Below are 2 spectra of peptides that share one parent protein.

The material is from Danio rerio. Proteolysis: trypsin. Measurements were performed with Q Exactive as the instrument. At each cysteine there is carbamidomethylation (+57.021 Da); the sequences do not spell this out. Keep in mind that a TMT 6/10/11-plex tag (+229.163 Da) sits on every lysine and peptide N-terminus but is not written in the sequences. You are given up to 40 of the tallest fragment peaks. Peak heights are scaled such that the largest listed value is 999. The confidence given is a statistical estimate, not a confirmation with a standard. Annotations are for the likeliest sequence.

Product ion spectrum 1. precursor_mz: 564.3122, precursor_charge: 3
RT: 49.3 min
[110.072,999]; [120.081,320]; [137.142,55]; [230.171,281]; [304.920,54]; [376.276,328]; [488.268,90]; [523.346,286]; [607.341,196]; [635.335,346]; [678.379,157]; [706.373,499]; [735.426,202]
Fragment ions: 376.276 = y1 +K, 523.346 = y2 +F, 735.426 = y4 +PD, 488.268 = b3 +GNS, 635.335 = b4 +F, 706.373 = b5 +A, 607.341 = a4, 678.379 = a5, 110.072 = Imm-H, 120.081 = Imm-F, 230.171 = whole tag
Candidate sequences:
  GNSFAHLPDFK - 0.99

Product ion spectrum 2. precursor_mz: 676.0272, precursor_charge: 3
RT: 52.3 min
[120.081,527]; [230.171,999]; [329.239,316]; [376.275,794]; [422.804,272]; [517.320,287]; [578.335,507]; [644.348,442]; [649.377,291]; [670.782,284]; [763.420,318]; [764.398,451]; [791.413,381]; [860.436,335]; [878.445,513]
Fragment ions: 376.275 = y1 +K, 578.335 = y3 +SD, 649.377 = y4 +A, 764.398 = y5 +D, 329.239 = b1 +V, 644.348 = b4 +EEG, 791.413 = b5 +F, 878.445 = b6 +S, 860.436 = b6-H2O, 763.420 = a5, 120.081 = Imm-F, 230.171 = whole tag
Candidate sequences:
  VEEGFSVVSVDASDK - 0.99

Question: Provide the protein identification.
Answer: Glycine N-methyltransferase (gnmt, Q6P607).

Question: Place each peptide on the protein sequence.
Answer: VEEGFSVVSVDASDK (76-90), GNSFAHLPDFK (139-149).

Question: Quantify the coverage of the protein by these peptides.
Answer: The peptides include 26 of the 294 residues of the protein (9%).